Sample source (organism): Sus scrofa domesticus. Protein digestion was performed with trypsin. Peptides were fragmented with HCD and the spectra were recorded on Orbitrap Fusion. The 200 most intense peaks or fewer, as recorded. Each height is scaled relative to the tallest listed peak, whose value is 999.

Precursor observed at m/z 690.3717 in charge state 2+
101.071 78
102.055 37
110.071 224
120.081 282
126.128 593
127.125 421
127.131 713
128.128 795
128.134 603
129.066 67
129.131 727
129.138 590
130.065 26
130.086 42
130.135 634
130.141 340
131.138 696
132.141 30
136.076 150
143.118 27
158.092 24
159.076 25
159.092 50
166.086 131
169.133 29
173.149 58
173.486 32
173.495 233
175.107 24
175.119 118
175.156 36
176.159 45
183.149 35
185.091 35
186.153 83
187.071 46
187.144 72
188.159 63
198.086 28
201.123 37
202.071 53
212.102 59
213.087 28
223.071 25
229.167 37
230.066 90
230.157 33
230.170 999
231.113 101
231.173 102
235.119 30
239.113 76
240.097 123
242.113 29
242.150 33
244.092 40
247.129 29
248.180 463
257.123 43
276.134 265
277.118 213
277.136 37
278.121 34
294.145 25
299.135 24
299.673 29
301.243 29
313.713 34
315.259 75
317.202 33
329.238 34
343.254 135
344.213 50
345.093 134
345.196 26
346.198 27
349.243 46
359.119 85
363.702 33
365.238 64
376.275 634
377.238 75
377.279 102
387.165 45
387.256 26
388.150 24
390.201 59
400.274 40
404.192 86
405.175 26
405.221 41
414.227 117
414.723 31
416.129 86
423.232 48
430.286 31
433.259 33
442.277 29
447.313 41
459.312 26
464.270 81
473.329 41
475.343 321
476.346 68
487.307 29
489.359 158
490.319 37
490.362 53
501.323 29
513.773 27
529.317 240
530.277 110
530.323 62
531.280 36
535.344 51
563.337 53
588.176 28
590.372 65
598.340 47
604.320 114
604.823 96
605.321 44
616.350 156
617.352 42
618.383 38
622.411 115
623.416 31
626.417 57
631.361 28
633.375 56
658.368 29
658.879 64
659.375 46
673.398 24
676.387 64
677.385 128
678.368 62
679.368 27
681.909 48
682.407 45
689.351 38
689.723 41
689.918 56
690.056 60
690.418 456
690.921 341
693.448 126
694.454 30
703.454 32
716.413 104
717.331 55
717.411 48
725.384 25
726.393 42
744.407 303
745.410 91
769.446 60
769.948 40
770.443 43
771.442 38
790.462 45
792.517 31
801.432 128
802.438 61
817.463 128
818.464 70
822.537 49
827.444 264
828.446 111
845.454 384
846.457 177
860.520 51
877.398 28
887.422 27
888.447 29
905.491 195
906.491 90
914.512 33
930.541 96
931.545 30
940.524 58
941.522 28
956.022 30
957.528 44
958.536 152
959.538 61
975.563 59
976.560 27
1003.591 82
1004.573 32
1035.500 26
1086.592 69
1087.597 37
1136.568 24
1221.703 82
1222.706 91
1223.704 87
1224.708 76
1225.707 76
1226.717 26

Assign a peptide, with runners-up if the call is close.
[TMT6plex]-LGESQTLQQF
Confidence: 99%

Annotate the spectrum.
imm. Q 101.07
imm. E 102.06
imm. F 120.08
tag reporter 126.13
tag reporter 127.13
tag reporter 127.13
tag reporter 128.13
tag reporter 128.13
tag reporter 129.13
tag reporter 129.14
tag reporter 130.14
tag reporter 130.14
tag reporter 131.14
tag reporter isotope 132.14
y1 166.09
cleaved tag 230.17
cleaved tag isotope 231.17
y2-H2O 276.13
y2-NH3 277.12
y2-H2O isotope 277.14
y2-NH3 isotope 278.12
y2 294.15
a1 315.26
b1 343.25
b2 400.27
y3-H2O 404.19
y3-NH3 405.18
a3 501.32
b3 529.32
b3 isotope 530.32
b4-H2O 598.34
b4 616.35
b4 isotope 617.35
a5 716.41
a5 isotope 717.41
b5-H2O 726.39
b5 744.41
b5 isotope 745.41
a6 817.46
a6 isotope 818.46
b6-H2O 827.44
b6-H2O isotope 828.45
b6 845.45
b6 isotope 846.46
a7 930.54
a7 isotope 931.55
b7-H2O 940.52
b7-H2O isotope 941.52
b7 958.54
b7 isotope 959.54
b8 1086.59
b8 isotope 1087.60

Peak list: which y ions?
y1 and y2.

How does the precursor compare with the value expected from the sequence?
The theoretical m/z is 690.3720, which gives an error of -0.5 ppm.

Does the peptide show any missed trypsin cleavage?
Count: 0.

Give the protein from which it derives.
Spectrin alpha chain, non-erythrocytic 1 (SPTAN1, A0A0B8RZ36), residues 1527 to 1536.